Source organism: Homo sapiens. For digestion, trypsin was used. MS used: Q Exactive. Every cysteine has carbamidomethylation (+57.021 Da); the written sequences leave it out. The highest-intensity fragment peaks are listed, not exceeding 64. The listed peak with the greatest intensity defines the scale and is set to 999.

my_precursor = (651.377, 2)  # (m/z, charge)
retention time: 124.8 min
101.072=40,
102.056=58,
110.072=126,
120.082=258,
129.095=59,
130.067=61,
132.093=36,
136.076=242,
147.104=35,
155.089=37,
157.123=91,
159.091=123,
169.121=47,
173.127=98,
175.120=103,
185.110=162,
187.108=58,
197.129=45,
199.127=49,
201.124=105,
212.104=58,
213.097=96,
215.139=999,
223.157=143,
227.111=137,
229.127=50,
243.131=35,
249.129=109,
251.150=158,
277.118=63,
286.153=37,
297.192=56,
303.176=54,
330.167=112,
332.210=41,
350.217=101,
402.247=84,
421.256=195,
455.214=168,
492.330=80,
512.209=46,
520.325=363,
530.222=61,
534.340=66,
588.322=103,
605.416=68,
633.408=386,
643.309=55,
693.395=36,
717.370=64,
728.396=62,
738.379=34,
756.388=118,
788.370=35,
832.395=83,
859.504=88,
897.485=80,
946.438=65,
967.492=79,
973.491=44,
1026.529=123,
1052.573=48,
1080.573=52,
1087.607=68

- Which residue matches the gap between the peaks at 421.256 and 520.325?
  gap=99.069; residue=valine (V); residue mass=99.068

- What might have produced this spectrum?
  HIVAVLPEIDPV
Estimated probability: 0.99
Could also be: none

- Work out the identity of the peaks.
  215.14 y2+, 330.17 y3+, 251.15 b2+, 350.22 b3+, 421.26 b4+, 520.33 b5+, 633.41 b6+, 859.50 b8+, 1087.61 b10+, 197.13 y2-H2O+, 332.21 b3-H2O+, 223.16 a2+, 492.33 a5+, 605.42 a6+, 455.21 int(PEID), 102.06 imm(E), 110.07 imm(H)